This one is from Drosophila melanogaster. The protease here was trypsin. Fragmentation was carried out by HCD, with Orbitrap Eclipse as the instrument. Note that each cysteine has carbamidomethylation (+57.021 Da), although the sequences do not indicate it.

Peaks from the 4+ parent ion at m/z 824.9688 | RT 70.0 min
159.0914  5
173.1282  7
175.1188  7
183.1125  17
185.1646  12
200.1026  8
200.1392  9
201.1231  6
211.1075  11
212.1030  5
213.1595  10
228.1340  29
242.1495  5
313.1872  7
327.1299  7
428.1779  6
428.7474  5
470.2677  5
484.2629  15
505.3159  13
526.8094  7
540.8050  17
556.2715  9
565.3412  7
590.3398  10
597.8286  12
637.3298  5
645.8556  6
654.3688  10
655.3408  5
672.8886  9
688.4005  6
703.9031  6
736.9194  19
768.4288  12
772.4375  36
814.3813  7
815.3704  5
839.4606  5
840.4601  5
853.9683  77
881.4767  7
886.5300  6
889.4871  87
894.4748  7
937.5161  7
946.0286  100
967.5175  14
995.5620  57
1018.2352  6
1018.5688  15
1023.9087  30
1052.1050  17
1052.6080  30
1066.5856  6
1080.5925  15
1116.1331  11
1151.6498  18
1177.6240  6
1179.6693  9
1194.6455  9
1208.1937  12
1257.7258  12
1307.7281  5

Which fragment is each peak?
y1 +R: 175.1188
y6: 688.4005
y11^2+: 672.8886
y12^2+ +Q: 736.9194
y13^2+ +A: 772.4375
y14^2+ +Y: 853.9683
y15^2+ +A: 889.4871
y16^2+ +I: 946.0286
y18^2+ +LV: 1052.1050
y19^2+ +Q: 1116.1331
y20^2+ +A: 1151.6498
y21^2+ +L: 1208.1937
y22^2+ +V: 1257.7258
y27^3+: 1023.9087
b2 +LN: 228.1340
b10: 1066.5856
b11 +Q: 1194.6455
b11^2+: 597.8286
b12 +L: 1307.7281
b12^2+: 654.3688
b13^2+ +V: 703.9031
y9-17^2+: 526.8094
y16-17^2+: 937.5161
b2-17: 211.1075
b11-17: 1177.6240
b12-17^2+: 645.8556
a2: 200.1392
int. LS-28: 173.1282
int. LS-18: 183.1125
int. VL-28: 185.1646
int. AQ: 200.1026
int. LS: 201.1231
int. NP: 212.1030
int. VL: 213.1595
int. QL: 242.1495
int. LAQ: 313.1872
int. PND: 327.1299
int. PNDT: 428.1779
int. RALE: 470.2677
int. PNDTK: 556.2715
int. PNDTKV: 655.3408
y18^2+ isotope: 1052.6080

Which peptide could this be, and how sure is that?
LNPNDTKVLAQLVIAYAQFQPKRALELSR
Probability: 0.99

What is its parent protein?
Signal recognition particle subunit SRP72 (Srp72, Q5BHY9), residues 470 to 498.

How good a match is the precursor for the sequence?
The error is +1.7 ppm, given a calculated m/z of 824.9674.

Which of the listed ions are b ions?
b2, b10, b11, b12 and b13.

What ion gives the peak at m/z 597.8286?
The signal at m/z 597.8286 is annotated b11^2+: the first 11 residues (LNPNDTKVLAQ), charge 2+.